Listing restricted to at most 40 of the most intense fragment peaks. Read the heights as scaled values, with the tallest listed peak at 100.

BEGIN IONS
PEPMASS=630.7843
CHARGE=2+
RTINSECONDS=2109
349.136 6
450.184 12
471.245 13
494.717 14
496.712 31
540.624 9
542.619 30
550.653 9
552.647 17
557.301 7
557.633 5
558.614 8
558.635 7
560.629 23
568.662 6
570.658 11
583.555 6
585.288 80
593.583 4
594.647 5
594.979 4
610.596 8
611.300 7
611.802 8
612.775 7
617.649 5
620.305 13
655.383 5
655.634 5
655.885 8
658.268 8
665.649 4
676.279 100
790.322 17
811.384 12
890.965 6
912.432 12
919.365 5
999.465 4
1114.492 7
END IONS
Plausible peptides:
1. VEIENPETSDQ, near certain
Chemical formula: C51H81N13O24 | Calculated mass: 1259.5517 Da | Backbone bonds with an ion: 7 of 10 | Protein match: Glycophorin-A (GYPA, P02724) | Protein positions: 140-150 | Residues whose order the peaks leave open: V1-I3, P6-E7
Fragment assignments: 349.136 -> y3, 450.184 -> y4, 471.245 -> b4, 585.288 -> b5, 658.268 -> y6-18, 676.279 -> y6, 790.322 -> y7, 811.384 -> b7, 912.432 -> b8, 919.365 -> y8, 999.465 -> b9, 1114.492 -> b10

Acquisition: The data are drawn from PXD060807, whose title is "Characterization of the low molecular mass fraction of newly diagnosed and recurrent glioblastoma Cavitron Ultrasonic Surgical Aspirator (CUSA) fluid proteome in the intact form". Organism: Homo sapiens. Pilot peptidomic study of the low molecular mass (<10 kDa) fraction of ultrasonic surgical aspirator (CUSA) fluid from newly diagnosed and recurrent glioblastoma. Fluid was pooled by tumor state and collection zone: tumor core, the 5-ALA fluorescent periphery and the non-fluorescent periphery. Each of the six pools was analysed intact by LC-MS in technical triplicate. Sample details: material: CUSA fluid from 5-ALA negative periphery; clinical group: recurrent glioblastoma; extract: <10 kDa filtrate, intact peptides (FASP); pooling: pooled across patients. Digestion protocol: none (no protease). Measured on LTQ Orbitrap Elite.